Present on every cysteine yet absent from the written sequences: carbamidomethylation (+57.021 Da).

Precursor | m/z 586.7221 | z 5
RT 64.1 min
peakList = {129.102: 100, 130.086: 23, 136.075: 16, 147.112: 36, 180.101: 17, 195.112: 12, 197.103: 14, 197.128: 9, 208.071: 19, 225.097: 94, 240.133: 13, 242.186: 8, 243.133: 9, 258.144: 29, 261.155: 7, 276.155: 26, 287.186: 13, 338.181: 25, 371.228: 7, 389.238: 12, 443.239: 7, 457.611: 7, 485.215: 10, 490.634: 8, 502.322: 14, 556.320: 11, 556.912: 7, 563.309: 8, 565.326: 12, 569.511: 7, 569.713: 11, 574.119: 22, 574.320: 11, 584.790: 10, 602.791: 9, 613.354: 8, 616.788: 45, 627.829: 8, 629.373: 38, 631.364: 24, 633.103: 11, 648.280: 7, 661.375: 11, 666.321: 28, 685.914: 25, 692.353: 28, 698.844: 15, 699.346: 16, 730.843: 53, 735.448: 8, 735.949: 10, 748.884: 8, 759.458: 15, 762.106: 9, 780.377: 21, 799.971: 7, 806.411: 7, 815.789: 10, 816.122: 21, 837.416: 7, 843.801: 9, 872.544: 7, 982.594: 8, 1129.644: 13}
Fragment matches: 147.11 -> y1 | 276.16 -> y2 | 389.24 -> y3 | 502.32 -> y4 | 631.36 -> y5 | 759.46 -> y6 | 872.54 -> y7 | 1129.64 -> y9 | 565.33 -> y9^2+ | 629.37 -> y10^2+ | 685.91 -> y11^2+ | 457.61 -> y11^3+ | 735.45 -> y12^2+ | 490.63 -> y12^3+ | 799.97 -> y13^2+ | 815.79 -> y20^3+ | 225.10 -> b2 | 338.18 -> b3 | 485.22 -> b4 | 648.28 -> b5 | 616.79 -> b10^2+ | 666.32 -> b11^2+ | 730.84 -> b12^2+ | 780.38 -> b13^2+ | 129.10 -> y1-18 | 130.09 -> y1-17 | 258.14 -> y2-18 | 371.23 -> y3-18 | 613.35 -> y5-18 | 982.59 -> y8-18 | 556.32 -> y9-18^2+ | 197.10 -> a2 | 242.19 -> LK internal | 243.13 -> EL internal | 136.08 -> immonium Y | 735.95 -> y12^2+ isotope | 816.12 -> y20^3+ isotope
Candidate: SHLM[+15.9949]YAVREEVEVLKEQIKELIEK (very strong)
Modified residues: oxidation on M4
Mass error: +3.8 ppm
Explained intensity: 72%
Bonds covered: 17 of 23
From protein: TSC22 domain family protein 1 (TSC22D1, Q15714)
Position in protein: 993-1016
Precursor neutral mass: 2928.574 Da

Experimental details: The sample comes from Homo sapiens. The sample: clinical group: histologically normal; time: fetal; material: heart; extract: basic reversed-phase peptide fractionation; method: basic reversed-phase fractionation, LTQ Orbitrap Elite; fraction: 17. Digest: trypsin. The data were collected using HCD fragmentation.